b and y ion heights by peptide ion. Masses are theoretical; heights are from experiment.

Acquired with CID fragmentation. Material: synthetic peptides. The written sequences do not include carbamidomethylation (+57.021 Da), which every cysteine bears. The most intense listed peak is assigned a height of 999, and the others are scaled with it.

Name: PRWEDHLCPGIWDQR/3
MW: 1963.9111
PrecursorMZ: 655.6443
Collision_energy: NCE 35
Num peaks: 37
254.16 18 b2
285.15 24 b4(2+)
302.65 17 y4(2+)
303.18 521 y2
342.66 7 b5(2+)
359.19 4 y5(2+)
411.19 259 b6(2+)
418.20 25 y3
436.22 192 y7(2+)
440.24 9 b3
467.73 277 b7(2+)
516.24 107 y8(2+)
547.75 437 b8(2+)
569.28 206 b4
572.78 19 y9(2+)
596.27 8 b9(2+)
604.28 176 y4
624.78 65 b10(2+)
641.31 112 y10(2+)
681.32 125 b11(2+)
684.31 142 b5
698.82 62 y11(2+)
717.37 42 y5
763.35 9 y12(2+)
774.36 128 b12(2+)
774.39 128 y6
821.37 206 b6
831.88 999 b13(2+)
856.39 24 y13(2+)
871.44 778 y7
895.91 9 b14(2+)
934.44 149 y14(2+)
934.45 149 b7
1031.47 151 y8
1094.48 69 b8
1144.56 21 y9
1361.64 1 b11

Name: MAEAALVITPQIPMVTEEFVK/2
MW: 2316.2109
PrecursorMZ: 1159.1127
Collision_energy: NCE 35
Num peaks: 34
332.13 1 b3
393.25 11 y3
403.16 9 b4
474.20 14 b5
522.29 8 y4
587.29 50 b6
596.82 3 y10(2+)
651.33 10 y5
686.35 155 b7
709.37 6 y12(2+)
752.38 72 y6
799.44 147 b8
851.45 15 y7
900.49 276 b9
982.49 8 y8
997.54 8 b10
1079.54 225 y9
1093.59 7 y20(2+)
1125.60 28 b11
1192.63 28 y10
1238.68 87 b12
1320.69 16 y11
1335.73 1 b13
1417.74 999 y12
1466.77 4 b14
1518.79 426 y13
1565.84 28 b15
1631.87 233 y14
1666.89 5 b16
1730.94 51 y15
1795.93 2 b17
1844.02 10 y16
1924.98 2 b18
1986.10 3 y18

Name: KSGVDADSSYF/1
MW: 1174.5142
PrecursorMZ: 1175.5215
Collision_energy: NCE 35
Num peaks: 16
329.15 2 y2
372.22 21 b4
416.18 4 y3
487.25 288 b5
503.21 5 y4
558.29 93 b6
618.24 7 y5
673.32 578 b7
689.28 12 y6
760.35 181 b8
804.30 15 y7
847.38 293 b9
903.37 9 y8
960.39 62 y9
1010.44 999 b10
1047.43 136 y10